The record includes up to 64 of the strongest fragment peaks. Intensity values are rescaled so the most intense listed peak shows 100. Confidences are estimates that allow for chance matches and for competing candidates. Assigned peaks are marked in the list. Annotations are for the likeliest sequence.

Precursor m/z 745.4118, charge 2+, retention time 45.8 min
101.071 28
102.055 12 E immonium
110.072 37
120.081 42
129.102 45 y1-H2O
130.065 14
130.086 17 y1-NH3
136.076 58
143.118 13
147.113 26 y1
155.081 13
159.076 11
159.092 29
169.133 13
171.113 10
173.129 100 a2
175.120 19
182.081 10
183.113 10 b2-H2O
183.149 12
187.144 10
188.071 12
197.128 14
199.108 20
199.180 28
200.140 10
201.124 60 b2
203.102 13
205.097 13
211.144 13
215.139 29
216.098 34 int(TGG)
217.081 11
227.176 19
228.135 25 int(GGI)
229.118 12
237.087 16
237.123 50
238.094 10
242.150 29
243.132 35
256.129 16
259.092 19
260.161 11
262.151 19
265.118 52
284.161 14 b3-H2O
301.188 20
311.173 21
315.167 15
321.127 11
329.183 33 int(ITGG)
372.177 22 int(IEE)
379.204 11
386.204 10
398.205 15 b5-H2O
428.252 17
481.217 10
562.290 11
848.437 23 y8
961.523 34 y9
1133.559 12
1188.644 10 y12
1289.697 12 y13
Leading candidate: SITGGIIEETSAAIK
Estimated confidence: 80%
Neutral mass: 1488.809 Da

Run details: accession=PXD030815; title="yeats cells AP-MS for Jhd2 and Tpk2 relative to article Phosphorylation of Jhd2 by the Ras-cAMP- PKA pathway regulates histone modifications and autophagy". Organism of origin: Saccharomyces cerevisiae. Experimental condition: material: affinity-purified protein complexes from cell lysate; medium: YPD rich medium; time: grown to OD600 1.0; extract: anti-FLAG or IgG bead affinity purification, on-bead trypsin digest. Digestion was done with trypsin. Spectra from Q Exactive HF, fragmentation method HCD.